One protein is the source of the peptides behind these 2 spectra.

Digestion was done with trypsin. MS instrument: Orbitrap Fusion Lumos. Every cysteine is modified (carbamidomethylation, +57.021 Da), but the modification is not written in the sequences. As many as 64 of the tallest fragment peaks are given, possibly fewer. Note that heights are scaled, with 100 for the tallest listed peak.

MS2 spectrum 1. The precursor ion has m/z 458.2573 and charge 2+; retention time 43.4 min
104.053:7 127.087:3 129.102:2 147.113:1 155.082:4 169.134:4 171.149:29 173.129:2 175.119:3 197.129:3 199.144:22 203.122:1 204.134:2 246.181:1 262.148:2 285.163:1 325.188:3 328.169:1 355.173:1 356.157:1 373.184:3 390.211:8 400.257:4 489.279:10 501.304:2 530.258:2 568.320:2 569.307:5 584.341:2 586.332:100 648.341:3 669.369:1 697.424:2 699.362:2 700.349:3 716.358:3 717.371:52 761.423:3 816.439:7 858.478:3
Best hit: VVMPVQSR
Estimated confidence: 0.99
Peaks accounted for: y1 = 175.119, y2 = 262.148, y3 = 390.211, y4 = 489.279, y5 = 586.332, y6 = 717.371, y7 = 816.439, b2 = 199.144, y3-NH3 = 373.184, y5-H2O = 568.320, y5-NH3 = 569.307, y6-H2O = 699.362, y6-NH3 = 700.349, a2 = 171.149, int(PV-CO) = 169.134, int(PV) = 197.129, int(PVQ) = 325.188, int(VMP) = 328.169, M immonium = 104.053
Apparently also in the isolation window: GPLM[+15.9949]TPVGK (2+), giving y1 = 147.113, b2 = 155.082, y2 = 204.134, y4 = 400.257, y5 = 501.304, y6 = 648.341, y7 = 761.423, y8 = 858.478

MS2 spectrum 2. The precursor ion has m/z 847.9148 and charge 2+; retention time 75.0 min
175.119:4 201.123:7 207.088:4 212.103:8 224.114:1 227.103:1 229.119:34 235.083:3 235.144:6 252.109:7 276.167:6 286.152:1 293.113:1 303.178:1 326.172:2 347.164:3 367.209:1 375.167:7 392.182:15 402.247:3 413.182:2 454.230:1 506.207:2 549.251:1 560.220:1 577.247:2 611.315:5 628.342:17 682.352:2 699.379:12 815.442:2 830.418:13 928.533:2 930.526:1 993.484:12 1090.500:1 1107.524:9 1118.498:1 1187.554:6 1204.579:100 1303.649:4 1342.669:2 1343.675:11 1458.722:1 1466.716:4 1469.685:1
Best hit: VEYVPNYMAPEVQR
Estimated confidence: 0.99
Peaks accounted for: y1 = 175.119, y2 = 303.178, y3 = 402.247, y5 = 628.342, y6 = 699.379, y7 = 830.418, y8 = 993.484, y9 = 1107.524, y10 = 1204.579, y11 = 1303.649, y12 = 1466.716, b2 = 229.119, b3 = 392.182, y2-NH3 = 286.152, y5-NH3 = 611.315, y6-NH3 = 682.352, y9-NH3 = 1090.500, y10-NH3 = 1187.554, a2 = 201.123, int(PN) = 212.103, int(PE) = 227.103, int(EY) = 293.113, int(PEV) = 326.172, int(PNY) = 375.167, int(PEVQ) = 454.230, int(PNYM) = 506.207, int(PNYMA) = 577.247

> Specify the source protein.
Uncharacterized protein (g.15095, A0A1B6FW22, Cuerna arida).

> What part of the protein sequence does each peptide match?
VEYVPNYMAPEVQR (88-101), VVMPVQSR (139-146).

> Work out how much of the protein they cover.
6% (22 of 339 residues).